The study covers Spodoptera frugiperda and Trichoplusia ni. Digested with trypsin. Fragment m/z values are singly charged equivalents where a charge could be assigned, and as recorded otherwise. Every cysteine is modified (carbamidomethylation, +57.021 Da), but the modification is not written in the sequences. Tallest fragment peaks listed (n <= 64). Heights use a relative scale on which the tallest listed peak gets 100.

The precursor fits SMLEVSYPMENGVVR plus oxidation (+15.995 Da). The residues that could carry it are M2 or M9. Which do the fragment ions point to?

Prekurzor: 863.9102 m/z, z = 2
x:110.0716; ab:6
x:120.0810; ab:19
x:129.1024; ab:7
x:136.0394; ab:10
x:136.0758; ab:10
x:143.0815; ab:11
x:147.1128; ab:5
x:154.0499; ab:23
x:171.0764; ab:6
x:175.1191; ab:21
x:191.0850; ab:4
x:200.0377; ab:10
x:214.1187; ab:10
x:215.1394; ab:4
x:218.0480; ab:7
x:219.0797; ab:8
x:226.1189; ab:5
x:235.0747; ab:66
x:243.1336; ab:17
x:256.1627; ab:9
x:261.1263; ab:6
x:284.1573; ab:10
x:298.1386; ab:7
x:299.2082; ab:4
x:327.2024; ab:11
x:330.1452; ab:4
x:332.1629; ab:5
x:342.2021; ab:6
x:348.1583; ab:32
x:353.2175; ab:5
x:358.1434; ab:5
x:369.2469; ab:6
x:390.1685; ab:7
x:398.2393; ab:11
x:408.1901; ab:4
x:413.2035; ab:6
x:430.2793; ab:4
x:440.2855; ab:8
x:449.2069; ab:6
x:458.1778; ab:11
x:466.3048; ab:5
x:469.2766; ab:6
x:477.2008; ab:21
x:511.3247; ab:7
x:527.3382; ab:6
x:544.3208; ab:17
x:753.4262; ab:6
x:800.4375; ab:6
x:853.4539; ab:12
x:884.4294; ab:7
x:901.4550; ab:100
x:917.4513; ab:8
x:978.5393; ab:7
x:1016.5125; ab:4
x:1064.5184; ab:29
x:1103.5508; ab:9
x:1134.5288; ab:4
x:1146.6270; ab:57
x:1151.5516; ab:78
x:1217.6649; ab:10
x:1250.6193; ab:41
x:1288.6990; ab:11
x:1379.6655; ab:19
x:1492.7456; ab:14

The observation of b(2) at 235.0747, y(8) at 901.4550 and y(10) at 1151.5516 is consistent with M2 and inconsistent with M9. M2 is the site: SM(+15.99)LEVSYPMENGVVR.

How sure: 99%
Identified fragments: [(136.0758, "imm(Y)"), (171.0764, "b(2)-CH4SO"), (175.1191, "y(1)"), (215.1394, "int. LE-CO"), (235.0747, "b(2)"), (243.1336, "int. LE"), (261.1263, "int. M(+15.99)L"), (330.1452, "b(3)-H2O"), (342.2021, "int. LEV"), (348.1583, "b(3)"), (358.1434, "int. PME"), (390.1685, "int. M(+15.99)LE"), (413.2035, "b(4)-CH4SO"), (430.2793, "y(4)"), (449.2069, "a(4)"), (477.2008, "b(4)"), (544.3208, "y(5)"), (884.4294, "y(8)-NH3"), (901.4550, "y(8)"), (1064.5184, "y(9)"), (1134.5288, "y(10)-NH3"), (1151.5516, "y(10)"), (1250.6193, "y(11)"), (1379.6655, "y(12)"), (1492.7456, "y(13)")]